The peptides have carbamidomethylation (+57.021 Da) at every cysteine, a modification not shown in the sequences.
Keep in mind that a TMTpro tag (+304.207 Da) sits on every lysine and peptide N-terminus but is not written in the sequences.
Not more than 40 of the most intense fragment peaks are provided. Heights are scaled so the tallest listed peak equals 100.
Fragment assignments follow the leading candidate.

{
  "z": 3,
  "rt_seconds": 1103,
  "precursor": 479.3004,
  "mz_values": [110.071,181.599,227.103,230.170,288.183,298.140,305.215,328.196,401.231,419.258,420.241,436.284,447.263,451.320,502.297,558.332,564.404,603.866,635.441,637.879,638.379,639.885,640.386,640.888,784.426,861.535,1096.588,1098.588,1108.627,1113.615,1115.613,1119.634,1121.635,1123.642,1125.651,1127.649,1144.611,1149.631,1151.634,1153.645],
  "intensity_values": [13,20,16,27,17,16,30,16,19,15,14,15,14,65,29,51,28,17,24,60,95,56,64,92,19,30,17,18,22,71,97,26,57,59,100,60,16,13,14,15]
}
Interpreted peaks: 288.183: b2(2+) | 305.215: cleaved tag | 328.196: b3-17(2+) | 401.231: b4(2+) | 419.258: b1 | 451.320: y1 | 558.332: b2-17 | 564.404: y2 | 635.441: y3 | 784.426: b4-17 | 861.535: y5
First choice: NRPEALK
Probability correct: 0.99
Other candidates: none found
Matched intensity: 22%
Protein match: Methionine-R-sulfoxide reductase B1 (Msrb1, Q9JLC3)
Residues the ladder does not order: P3-E4

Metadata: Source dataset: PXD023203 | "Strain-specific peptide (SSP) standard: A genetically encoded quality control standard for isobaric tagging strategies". Material from Mus musculus was analysed. Sample conditions: material: liver; mixed channels: liver from 8 mouse strains (129S1/SvImJ, A/J, C57BL/6J, CAST/EiJ, NOD/ShiLtJ, NZO/HlLtJ, PWK/PhJ, WSB/EiJ). For digestion, trypsin was used. Fragmentation: HCD; instrument: Orbitrap Eclipse.